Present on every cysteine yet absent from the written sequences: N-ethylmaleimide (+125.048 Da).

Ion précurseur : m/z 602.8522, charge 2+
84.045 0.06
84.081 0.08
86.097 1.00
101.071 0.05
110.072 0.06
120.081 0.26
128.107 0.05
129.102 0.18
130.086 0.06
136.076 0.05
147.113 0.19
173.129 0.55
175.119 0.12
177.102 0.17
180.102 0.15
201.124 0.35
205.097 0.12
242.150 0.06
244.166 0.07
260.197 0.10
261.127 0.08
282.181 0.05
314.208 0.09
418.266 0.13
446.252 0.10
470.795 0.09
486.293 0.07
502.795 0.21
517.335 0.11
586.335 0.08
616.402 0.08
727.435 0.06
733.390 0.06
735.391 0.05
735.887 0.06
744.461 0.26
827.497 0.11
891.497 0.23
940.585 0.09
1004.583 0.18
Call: SIIM(ox)QVVSALK
Confidence in the match: 99%
Error: +0.1 ppm; Intensity explained: 75%; Backbone bonds with an ion: 8 of 10; Precursor neutral mass: 1203.690 Da; Order taken from the database: S1-I2, S8-A9
Marked peaks: 84.045: immonium Q-NH3; 84.081: immonium K-NH3; 86.097: immonium L/I; 101.071: immonium Q; 129.102: y1-H2O; 130.086: y1-NH3; 147.113: y1; 173.129: a2; 201.124: b2; 260.197: y2; 261.127: int. IM(ox); 314.208: b3; 418.266: y4; 446.252: y8^2; 470.795: y9-CH4SO^2; 502.795: y9^2; 517.335: y5; 616.402: y6; 727.435: y7-NH3; 744.461: y7; 827.497: y8-CH4SO; 891.497: y8; 940.585: y9-CH4SO; 1004.583: y9

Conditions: The sample is from Drosophila melanogaster. Sample details: strain: S2R+; material: cells; genotype: control knockdown (lacZ dsRNA). Enzymatic digestion was performed using trypsin. Fragmentation by HCD; spectra measured on Q Exactive Plus.